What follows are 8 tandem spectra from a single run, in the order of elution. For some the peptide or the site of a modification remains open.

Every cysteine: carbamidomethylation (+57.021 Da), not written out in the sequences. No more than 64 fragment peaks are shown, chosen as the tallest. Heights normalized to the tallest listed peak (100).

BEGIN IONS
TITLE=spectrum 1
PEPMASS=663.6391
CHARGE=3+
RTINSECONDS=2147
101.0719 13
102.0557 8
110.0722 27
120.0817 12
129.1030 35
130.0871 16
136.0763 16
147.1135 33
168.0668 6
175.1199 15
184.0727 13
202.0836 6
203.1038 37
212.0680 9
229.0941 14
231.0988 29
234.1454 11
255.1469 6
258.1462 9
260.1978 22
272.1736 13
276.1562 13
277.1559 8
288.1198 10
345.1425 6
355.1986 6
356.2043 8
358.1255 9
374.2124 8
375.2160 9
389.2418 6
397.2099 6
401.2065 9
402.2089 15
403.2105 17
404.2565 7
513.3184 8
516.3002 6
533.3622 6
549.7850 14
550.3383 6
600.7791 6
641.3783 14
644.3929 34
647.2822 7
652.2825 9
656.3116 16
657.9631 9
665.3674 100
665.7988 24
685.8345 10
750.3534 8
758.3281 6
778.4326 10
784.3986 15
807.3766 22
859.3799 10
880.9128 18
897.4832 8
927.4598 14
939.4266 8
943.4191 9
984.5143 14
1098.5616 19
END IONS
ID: NNFNEGEQQQHQQIPR, carrying a sodium ion in place of a proton (+21.982 Da) at an undetermined site
Probability correct: 90%
Peak labels: 101.0719 [imm Q], 102.0557 [imm E], 110.0722 [imm H], 120.0817 [imm F], 175.1199 [y1], 212.0680 [b2-17], 229.0941 [b2], 255.1469 [y2-17], 272.1736 [y2], 513.3184 [y4], 641.3783 [y5], 657.9631 [p-17^3], 685.8345 [y11^2], 750.3534 [y12^2], 778.4326 [y6], 807.3766 [y13^2], 859.3799 [b14^2], 880.9128 [y14^2]

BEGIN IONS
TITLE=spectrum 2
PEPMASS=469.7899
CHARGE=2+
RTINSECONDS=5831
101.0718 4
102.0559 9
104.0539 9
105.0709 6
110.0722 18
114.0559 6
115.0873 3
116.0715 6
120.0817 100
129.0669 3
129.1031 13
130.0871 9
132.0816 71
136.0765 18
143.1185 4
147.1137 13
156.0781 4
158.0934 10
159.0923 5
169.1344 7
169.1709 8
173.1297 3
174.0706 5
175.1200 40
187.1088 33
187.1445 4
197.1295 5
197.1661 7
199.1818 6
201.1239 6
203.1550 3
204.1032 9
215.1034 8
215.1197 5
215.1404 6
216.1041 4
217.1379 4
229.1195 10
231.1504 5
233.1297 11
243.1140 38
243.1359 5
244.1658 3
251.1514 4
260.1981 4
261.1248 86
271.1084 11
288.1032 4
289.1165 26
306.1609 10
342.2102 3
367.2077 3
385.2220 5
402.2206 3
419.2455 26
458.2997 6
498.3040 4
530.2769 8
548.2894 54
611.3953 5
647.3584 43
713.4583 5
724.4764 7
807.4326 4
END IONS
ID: DVLLLHTK
Probability correct: 80%
Peak labels: 110.0722 [imm H], 129.1031 [y1-18], 130.0871 [y1-17], 147.1137 [y1], 187.1088 [a2], 215.1034 [b2], 367.2077 [y3-18], 385.2220 [y3], 498.3040 [y4], 611.3953 [y5], 724.4764 [y6]

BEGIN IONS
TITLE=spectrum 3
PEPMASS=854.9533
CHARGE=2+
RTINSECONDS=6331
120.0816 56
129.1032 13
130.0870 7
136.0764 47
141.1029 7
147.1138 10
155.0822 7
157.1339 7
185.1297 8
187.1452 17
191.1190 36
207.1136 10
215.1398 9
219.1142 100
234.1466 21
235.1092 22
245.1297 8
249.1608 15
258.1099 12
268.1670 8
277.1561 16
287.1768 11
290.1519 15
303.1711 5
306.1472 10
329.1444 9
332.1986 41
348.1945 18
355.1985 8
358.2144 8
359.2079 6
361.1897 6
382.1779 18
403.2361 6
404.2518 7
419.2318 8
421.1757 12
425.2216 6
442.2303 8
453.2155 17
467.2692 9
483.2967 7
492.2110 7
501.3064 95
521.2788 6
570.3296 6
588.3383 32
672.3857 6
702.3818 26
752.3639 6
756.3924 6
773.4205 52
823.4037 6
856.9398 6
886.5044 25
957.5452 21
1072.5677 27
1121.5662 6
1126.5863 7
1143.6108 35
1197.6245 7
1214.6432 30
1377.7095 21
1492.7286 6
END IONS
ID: none found

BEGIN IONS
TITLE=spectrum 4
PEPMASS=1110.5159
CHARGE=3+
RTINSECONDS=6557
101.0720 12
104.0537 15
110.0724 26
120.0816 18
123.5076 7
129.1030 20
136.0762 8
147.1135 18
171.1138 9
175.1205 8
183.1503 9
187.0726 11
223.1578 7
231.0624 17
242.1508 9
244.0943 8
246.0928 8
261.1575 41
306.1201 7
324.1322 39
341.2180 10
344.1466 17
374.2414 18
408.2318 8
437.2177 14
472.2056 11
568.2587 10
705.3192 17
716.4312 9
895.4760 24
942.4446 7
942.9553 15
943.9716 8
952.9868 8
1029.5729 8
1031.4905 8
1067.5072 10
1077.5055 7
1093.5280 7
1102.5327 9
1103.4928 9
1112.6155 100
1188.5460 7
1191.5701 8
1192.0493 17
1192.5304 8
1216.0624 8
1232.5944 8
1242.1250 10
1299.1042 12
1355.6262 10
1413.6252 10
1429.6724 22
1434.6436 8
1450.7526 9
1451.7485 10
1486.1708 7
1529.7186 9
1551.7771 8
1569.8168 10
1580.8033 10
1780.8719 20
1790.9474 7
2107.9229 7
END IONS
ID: DDIQFNDVTFSYPTRPNHTIFDHCNFK with an M+1 precursor
Probability correct: 80%
Peak labels: 101.0720 [imm Q], 110.0724 [imm H], 120.0816 [imm F], 129.1030 [y1-18], 136.0762 [imm Y], 147.1135 [y1], 231.0624 [b2], 344.1466 [b3], 408.2318 [y3], 472.2056 [b4], 568.2587 [y4], 705.3192 [y5], 942.4446 [y15^2], 1067.5072 [y17^2], 1191.5701 [y19^2], 1232.5944 [y20-17^2], 1355.6262 [y22^2], 1529.7186 [y12]

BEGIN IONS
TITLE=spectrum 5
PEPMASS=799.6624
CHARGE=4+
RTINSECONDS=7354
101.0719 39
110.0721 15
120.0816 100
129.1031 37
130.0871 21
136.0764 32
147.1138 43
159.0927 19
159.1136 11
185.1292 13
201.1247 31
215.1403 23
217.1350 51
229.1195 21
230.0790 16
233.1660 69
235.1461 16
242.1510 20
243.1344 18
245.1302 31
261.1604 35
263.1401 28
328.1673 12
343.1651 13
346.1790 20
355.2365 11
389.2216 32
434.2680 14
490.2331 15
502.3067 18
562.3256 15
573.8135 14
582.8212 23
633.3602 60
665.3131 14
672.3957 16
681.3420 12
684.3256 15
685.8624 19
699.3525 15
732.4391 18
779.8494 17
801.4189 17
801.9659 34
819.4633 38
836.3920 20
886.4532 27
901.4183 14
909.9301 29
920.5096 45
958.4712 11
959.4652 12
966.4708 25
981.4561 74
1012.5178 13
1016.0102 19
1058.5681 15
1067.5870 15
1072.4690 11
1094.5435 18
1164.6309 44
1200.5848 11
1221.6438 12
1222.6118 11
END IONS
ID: IFDNLEVNIGNHGHEELVPFTSVAQTSVK with an M+1 precursor
Probability correct: 99%
Share of listed intensity explained: 64% | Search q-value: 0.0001
Peak labels: 101.0719 [imm Q], 110.0721 [imm H], 120.0816 [imm F], 129.1031 [y1-18], 130.0871 [y1-17], 147.1138 [y1], 201.1247 [internal EV-28], 215.1403 [internal LE-28], 217.1350 [internal PF-28], 229.1195 [internal EV], 230.0790 [internal DN], 233.1660 [a2], 243.1344 [internal LE], 245.1302 [internal PF], 261.1604 [b2], 328.1673 [internal PFT-18], 343.1651 [internal DNL], 346.1790 [internal PFT], 434.2680 [y4], 490.2331 [b4], 562.3256 [y5], 573.8135 [y11-18^2], 582.8212 [y11^2], 633.3602 [y6], 732.4391 [y7], 819.4633 [y8], 836.3920 [b15-18^2], 901.4183 [b16-17^2], 909.9301 [b16^2], 920.5096 [y9], 966.4708 [b17^2], 1016.0102 [b18^2], 1058.5681 [b9], 1067.5870 [y10], 1164.6309 [y11]

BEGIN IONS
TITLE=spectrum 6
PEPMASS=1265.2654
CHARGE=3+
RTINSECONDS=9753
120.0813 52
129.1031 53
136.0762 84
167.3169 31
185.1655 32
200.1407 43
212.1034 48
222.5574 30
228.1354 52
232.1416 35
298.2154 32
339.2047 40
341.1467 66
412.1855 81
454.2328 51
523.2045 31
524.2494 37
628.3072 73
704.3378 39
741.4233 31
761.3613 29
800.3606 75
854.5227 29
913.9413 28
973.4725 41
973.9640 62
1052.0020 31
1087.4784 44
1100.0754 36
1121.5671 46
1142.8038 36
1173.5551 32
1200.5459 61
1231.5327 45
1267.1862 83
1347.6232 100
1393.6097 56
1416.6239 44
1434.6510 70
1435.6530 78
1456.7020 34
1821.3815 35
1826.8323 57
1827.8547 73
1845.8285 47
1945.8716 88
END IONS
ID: KSVLSVANM(+15.99)GFFSSDRCIDEYAENIWNVEPSNV
Probability correct: 10%
Close rivals: TELAIDDACKDLWKWTTENPFGFN(+0.98)IENYSWK with an M+1 precursor (prob. 5%); TELAIDDACKDLWKWTTEN(+0.98)PFGFNIENYSWK with an M+1 precursor (prob. 5%); TELAIDDACKDLWKWTTENPFGFNIEN(+0.98)YSWK with an M+1 precursor (prob. 5%)
Peak labels for the leading candidate: 120.0813 [imm F], 136.0762 [imm Y], 1416.6239 [b25-18^2]

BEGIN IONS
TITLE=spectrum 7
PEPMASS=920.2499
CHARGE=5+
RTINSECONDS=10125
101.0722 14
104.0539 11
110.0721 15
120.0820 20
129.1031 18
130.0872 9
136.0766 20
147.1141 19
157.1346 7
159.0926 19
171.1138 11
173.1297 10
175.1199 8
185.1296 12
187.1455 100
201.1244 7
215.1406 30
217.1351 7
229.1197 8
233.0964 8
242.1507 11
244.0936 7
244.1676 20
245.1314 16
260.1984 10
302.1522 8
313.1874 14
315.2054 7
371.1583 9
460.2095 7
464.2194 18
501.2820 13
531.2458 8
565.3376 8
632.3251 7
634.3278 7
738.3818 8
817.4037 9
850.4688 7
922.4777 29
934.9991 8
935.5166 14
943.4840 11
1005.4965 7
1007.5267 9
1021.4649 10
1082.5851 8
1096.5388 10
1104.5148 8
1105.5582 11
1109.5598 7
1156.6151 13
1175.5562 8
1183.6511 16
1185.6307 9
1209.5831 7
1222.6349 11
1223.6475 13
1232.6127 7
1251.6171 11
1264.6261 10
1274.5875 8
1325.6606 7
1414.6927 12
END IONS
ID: TIMTVGSGHSPSDLTMTTEWLCNLDKFN(+0.98)HVLLEEPYYAPK with an M+1 precursor
Probability correct: 20%
Close rivals: TIMTVGSGHSPSDLTMTTEWLCN(+0.98)LDKFNHVLLEEPYYAPK with an M+1 precursor (prob. 20%); TIMTVGSGHSPSDLTMTTEWLCNLDKFNHVLLEEPYYAPK with an M+2 precursor (prob. 15%)
The extra dalton could be deamidation or an isotope peak.
Peak labels for the leading candidate: 104.0539 [imm M], 110.0721 [imm H], 120.0820 [imm F], 129.1031 [y1-18], 130.0872 [y1-17], 136.0766 [imm Y], 147.1141 [y1], 159.0926 [imm W], 187.1455 [a2], 215.1406 [b2], 244.1676 [y2], 315.2054 [y3], 738.3818 [y6], 1109.5598 [y9], 1222.6349 [y10], 1223.6475 [y10 13C], 1232.6127 [y20^2], 1325.6606 [y21^2]

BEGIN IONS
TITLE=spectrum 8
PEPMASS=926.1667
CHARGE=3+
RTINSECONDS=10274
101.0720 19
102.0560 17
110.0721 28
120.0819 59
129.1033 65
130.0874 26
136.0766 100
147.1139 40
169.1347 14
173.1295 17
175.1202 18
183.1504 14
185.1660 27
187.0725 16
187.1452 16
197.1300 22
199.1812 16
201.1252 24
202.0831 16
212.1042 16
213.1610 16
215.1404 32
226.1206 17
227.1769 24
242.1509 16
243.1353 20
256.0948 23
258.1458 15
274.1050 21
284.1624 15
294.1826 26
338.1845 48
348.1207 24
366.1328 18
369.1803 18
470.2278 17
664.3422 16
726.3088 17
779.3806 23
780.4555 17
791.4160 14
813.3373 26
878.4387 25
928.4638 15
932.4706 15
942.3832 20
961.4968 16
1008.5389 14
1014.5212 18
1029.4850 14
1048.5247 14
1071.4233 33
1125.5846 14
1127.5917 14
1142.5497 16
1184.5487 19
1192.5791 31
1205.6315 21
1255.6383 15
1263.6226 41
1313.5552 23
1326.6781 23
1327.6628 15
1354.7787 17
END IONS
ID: DSYVAQDHILLALLEDQSIKDIFK with an M+2 precursor
Probability correct: 85%
Share of listed intensity explained: 33% | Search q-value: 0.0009
Peak labels: 101.0720 [imm Q], 102.0560 [imm E], 110.0721 [imm H], 120.0819 [imm F], 129.1033 [y1-18], 130.0874 [y1-17], 136.0766 [imm Y], 147.1139 [y1], 294.1826 [y2], 348.1207 [b3-18], 366.1328 [b3], 1142.5497 [b10], 1255.6383 [b11], 1326.6781 [b12]

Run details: Sample organism: Candida albicans. Conditions of this sample: material: isolated mitochondria; extract: FASP trypsin digest. The sample was digested using trypsin. These are HCD spectra acquired on LTQ Orbitrap Elite.